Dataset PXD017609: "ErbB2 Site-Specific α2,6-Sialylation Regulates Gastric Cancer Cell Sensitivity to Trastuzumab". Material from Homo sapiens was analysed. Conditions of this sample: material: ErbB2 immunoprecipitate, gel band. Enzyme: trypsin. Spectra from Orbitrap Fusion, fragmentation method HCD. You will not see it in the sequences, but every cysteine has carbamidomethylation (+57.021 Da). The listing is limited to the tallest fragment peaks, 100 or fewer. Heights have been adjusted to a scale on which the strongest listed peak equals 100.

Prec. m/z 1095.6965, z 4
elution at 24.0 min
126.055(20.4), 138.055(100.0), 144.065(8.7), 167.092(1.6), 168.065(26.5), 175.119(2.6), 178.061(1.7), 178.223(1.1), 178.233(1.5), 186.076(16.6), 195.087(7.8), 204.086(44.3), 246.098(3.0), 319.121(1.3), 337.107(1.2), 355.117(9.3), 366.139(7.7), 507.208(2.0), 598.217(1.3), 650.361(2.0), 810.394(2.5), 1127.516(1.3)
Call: no reliable match
Measured neutral mass: 4378.757 Da